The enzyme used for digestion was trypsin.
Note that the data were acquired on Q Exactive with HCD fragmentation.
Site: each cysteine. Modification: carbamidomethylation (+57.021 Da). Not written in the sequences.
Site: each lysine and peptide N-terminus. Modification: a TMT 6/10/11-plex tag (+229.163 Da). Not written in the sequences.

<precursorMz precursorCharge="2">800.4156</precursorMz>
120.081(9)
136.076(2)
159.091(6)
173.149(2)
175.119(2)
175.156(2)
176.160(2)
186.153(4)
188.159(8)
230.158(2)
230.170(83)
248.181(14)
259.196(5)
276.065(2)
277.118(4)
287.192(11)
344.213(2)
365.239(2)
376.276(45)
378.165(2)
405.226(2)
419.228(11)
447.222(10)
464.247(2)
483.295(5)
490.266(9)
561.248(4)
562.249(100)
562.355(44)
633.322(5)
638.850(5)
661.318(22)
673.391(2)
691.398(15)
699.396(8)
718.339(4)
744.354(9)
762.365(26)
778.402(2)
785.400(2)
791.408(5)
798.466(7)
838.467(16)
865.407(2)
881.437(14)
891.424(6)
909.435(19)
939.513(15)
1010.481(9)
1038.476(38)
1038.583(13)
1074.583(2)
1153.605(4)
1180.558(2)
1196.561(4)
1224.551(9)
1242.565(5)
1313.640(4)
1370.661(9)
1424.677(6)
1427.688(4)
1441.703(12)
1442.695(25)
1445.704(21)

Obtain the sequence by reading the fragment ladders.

The precursor at m/z 800.4156, charge 2+, has a neutral mass of 1598.817 Da.

y ions in order from the C-terminus, measured from water plus a proton (19.018):
y1 376.276: +357.258 = K(+229.16)
y2 562.355: +186.079 = W
y3 691.398: +129.043 = E
y4 838.467: +147.069 = F
y5 939.513: +101.046 = T
y6 1038.583: +99.070 = V
y7 1153.605: +115.022 = D
y8 1313.640: +160.035 = C(+57.02)
Going from the last y ion to the whole peptide (MH+): 286.18 = G with the terminal +229.16

For the b series, read from the N-terminus and start from a proton (1.007):
b1 287.192: +286.185 = G with the terminal +229.16
b2 447.222: +160.030 = C(+57.02)
b3 562.249: +115.027 = D
b4 661.318: +99.069 = V
b5 762.365: +101.047 = T
b6 909.435: +147.070 = F
b7 1038.476: +129.041 = E
b8 1224.551: +186.075 = W
Final b -> MH+ less water: 357.26 = K(+229.16)

We match the spectrum to GCDVTFEWK, calculated mass 1598.817 Da.

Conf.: 99%
Ion assignments: 120.081 -> imm. F; 159.091 -> imm. W; 230.170 -> intact tag; 259.196 -> a1; 276.065 -> int. CD; 277.118 -> int. FE; 287.192 -> b1; 376.276 -> y1; 378.165 -> int. TFE; 419.228 -> a2; 447.222 -> b2; 562.249 -> b3; 562.355 -> y2; 633.322 -> a4; 661.318 -> b4; 673.391 -> y3-H2O; 691.398 -> y3; 744.354 -> b5-H2O; 762.365 -> b5; 791.408 -> precursor-H2O 2+; 838.467 -> y4; 881.437 -> a6; 891.424 -> b6-H2O; 909.435 -> b6; 939.513 -> y5; 1010.481 -> a7; 1038.476 -> b7; 1038.583 -> y6; 1153.605 -> y7; 1196.561 -> a8; 1224.551 -> b8; 1313.640 -> y8